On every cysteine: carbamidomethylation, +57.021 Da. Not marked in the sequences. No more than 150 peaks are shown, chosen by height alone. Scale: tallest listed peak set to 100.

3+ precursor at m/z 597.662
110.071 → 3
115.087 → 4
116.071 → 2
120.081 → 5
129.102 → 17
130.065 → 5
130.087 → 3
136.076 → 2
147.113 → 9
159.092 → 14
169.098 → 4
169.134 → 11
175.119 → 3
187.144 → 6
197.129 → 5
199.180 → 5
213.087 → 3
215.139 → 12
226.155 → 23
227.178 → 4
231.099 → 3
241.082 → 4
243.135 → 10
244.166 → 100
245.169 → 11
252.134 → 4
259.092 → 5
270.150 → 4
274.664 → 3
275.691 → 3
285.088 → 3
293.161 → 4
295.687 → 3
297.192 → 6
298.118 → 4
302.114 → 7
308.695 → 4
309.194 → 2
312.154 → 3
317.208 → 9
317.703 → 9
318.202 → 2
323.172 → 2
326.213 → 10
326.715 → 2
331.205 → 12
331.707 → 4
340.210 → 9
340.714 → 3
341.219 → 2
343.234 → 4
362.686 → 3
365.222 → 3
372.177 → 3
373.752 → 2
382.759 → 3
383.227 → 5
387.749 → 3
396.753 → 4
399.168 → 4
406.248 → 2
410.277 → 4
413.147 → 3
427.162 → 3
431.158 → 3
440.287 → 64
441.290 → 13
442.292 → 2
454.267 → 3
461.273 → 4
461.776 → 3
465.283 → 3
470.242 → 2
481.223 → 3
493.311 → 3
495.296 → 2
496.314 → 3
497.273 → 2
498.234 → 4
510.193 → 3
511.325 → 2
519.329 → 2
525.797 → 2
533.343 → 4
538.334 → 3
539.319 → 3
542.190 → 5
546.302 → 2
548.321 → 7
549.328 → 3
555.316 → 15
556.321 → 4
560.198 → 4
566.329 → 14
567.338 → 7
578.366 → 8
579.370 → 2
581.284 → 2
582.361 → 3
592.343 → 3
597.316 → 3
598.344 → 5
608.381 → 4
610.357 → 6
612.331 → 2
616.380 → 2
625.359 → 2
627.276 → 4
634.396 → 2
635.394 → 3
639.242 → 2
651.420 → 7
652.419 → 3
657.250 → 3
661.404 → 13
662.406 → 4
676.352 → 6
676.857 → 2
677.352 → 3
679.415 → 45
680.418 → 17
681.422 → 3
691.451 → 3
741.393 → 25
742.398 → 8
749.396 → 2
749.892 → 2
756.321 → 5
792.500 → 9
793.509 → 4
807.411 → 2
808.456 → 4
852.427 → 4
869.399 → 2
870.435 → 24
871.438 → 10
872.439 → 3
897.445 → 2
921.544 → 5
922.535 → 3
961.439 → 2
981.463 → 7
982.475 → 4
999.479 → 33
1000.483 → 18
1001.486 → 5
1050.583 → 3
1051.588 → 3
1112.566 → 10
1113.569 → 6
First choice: PKAPATLLEEWDPVPK - 99%
Mods: none | Molecular formula: C84H131N19O24 | Theoretical neutral mass: 1789.9614 Da | Backbone bonds with an ion: 13 of 15
Annotated peaks:
y1-H2O 129.102
y1-NH3 130.087
y1 147.113
imm W 159.092
int. AP 169.098
int. PV-CO 169.134
int. TL-CO 187.144
int. PV 197.129
int. DP 213.087
int. TL 215.139
b2 226.155
int. EE-CO 231.099
int. EE-H2O 241.082
int. LE 243.135
y2 244.166
y2 isotope 245.169
int. EE 259.092
b6-H2O++ 274.664
b3 297.192
int. WD 302.114
int. DPV 312.154
b7-H2O++ 331.205
b7-H2O++ isotope 331.707
b7++ 340.210
b7++ isotope 340.714
y3 343.234
y6-NH3++ 362.686
int. LEE 372.177
int. PATL 383.227
b8-H2O++ 387.749
b8++ 396.753
int. WDP 399.168
int. EWD-H2O 413.147
int. EWD 431.158
y4 440.287
y4 isotope 441.290
y4 2nd isotope 442.292
b9++ 461.273
b9++ isotope 461.776
b5 465.283
int. PATLL 496.314
int. WDPV 498.234
b10++ 525.797
a6 538.334
b6-H2O 548.321
b6-H2O isotope 549.328
y5 555.316
y5 isotope 556.321
int. EEWD 560.198
b6 566.329
b6 isotope 567.338
int. PATLLE 625.359
a7 651.420
a7 isotope 652.419
b7-H2O 661.404
b7-H2O isotope 662.406
b12++ 676.352
b12++ isotope 676.857
b7 679.415
b7 isotope 680.418
b7 2nd isotope 681.422
y6 741.393
y6 isotope 742.398
b8 792.500
b8 isotope 793.509
y7-H2O 852.427
y7 870.435
y7 isotope 871.438
y7 2nd isotope 872.439
b9 921.544
y8-H2O 981.463
y8-H2O isotope 982.475
y8 999.479
y8 isotope 1000.483
y8 2nd isotope 1001.486
b10 1050.583
b10 isotope 1051.588
y9 1112.566
y9 isotope 1113.569

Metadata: Experimental condition: run type: standard. Tandem mass spectra were obtained by HCD. Material: synthetic peptides.